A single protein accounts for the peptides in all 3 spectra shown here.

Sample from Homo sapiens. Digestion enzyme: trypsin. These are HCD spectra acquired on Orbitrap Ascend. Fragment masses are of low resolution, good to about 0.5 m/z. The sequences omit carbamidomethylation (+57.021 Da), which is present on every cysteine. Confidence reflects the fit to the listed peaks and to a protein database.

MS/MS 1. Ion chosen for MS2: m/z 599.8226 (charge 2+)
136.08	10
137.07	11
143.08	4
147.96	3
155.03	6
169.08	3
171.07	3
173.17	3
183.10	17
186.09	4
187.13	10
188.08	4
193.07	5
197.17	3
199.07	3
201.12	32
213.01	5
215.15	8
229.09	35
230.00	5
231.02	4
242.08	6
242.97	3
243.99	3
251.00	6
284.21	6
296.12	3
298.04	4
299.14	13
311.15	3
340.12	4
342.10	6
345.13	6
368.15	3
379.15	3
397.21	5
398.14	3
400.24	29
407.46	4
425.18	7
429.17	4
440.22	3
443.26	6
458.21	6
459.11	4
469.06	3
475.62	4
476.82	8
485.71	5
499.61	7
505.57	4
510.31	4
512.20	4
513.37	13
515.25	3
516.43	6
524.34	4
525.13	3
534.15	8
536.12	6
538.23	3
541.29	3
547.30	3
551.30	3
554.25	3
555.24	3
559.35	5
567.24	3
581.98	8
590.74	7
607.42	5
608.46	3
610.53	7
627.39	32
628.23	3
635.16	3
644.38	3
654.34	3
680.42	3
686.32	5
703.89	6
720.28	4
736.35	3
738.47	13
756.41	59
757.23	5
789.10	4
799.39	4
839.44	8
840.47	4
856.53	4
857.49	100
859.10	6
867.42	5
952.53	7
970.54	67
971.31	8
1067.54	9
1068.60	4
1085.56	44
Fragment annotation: {"137.07": "y1-H2O", "201.12": "a2", "229.09": "b2", "242.08": "y2", "299.14": "y3", "400.24": "y4", "425.18": "b4-H2O", "443.26": "b4", "513.37": "y5", "554.25": "b5-H2O", "627.39": "y6", "628.23": "y6 13C", "686.32": "b6", "738.47": "y7-H2O", "756.41": "y7", "757.23": "y7 13C", "799.39": "b7", "839.44": "y8-H2O", "857.49": "y8", "952.53": "y9-H2O", "970.54": "y9", "1067.54": "y10-H2O", "1085.56": "y10"}
Proposed peptide: LDLTENLTGSK[Label:13C(6)15N(2)]
Certainty: 99%
Other possibilities: none

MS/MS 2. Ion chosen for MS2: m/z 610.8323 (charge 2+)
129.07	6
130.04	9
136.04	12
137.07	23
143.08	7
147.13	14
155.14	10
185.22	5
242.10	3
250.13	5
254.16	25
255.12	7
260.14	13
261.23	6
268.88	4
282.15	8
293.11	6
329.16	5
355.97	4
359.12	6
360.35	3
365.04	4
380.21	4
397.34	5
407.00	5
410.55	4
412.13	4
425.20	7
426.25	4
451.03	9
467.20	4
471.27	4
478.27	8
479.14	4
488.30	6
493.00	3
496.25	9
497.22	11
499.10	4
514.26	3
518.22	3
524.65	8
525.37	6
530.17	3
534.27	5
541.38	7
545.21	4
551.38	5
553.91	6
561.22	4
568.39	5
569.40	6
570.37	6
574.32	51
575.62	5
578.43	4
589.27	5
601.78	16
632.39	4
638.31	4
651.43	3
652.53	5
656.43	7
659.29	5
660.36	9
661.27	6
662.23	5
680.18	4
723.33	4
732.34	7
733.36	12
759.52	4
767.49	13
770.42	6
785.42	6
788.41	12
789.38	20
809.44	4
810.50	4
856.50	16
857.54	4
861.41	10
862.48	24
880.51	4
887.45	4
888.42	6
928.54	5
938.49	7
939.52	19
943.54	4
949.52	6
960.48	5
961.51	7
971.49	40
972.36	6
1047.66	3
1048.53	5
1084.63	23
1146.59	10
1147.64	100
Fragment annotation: {"185.22": "y1", "250.13": "b2", "254.16": "y2-H2O", "329.16": "y3", "541.38": "y5", "601.78": "p-H2O++", "638.31": "y6-H2O", "656.43": "y6", "767.49": "y7-H2O", "785.42": "y7", "856.50": "y8", "857.54": "y8 13C", "949.52": "b9", "971.49": "y9", "972.36": "y9 13C", "1084.63": "y10"}
Proposed peptide: K[Label:13C(6)15N(2)]LDAEDVIGSR[Label:13C(6)15N(4)]
Certainty: 99%
Other possibilities: none

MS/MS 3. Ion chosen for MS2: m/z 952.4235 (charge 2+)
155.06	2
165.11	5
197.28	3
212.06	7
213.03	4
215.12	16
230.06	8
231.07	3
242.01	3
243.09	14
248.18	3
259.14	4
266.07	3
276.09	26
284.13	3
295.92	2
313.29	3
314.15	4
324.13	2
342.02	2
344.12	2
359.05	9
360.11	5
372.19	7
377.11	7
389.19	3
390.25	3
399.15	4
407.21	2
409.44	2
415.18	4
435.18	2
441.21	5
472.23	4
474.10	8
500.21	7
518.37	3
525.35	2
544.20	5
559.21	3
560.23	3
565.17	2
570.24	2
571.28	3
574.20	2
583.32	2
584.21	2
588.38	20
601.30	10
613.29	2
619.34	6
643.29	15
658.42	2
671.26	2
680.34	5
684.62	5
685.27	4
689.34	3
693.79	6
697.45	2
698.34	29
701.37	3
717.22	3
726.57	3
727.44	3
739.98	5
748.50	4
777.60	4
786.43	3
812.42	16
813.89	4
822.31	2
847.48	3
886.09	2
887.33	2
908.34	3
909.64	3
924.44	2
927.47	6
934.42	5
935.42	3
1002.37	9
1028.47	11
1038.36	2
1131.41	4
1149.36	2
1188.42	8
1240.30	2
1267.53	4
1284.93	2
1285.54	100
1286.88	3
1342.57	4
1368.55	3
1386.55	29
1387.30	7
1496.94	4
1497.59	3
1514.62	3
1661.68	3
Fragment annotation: {"155.06": "y1", "215.12": "a2", "243.09": "b2", "266.07": "y2-H2O", "284.13": "y2", "372.19": "b3-H2O", "390.25": "b3", "399.15": "y3", "518.37": "b4", "583.32": "y5-H2O", "601.30": "y5 or b5-H2O", "619.34": "b5", "643.29": "y11++", "680.34": "y6-H2O", "698.34": "y6 or b6-H2O", "812.42": "y7", "927.47": "y8", "1028.47": "y9", "1188.42": "y10", "1267.53": "y11-H2O", "1285.54": "y11", "1368.55": "y12-H2O", "1386.55": "y12", "1497.59": "y13-NH3", "1514.62": "y13", "1661.68": "y14"}
Proposed peptide: ELFQTPCTDNPTTDEK[Label:13C(6)15N(2)]
Certainty: 99%
Other possibilities: none

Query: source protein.
Proliferation marker protein Ki-67 (MKI67, P46013).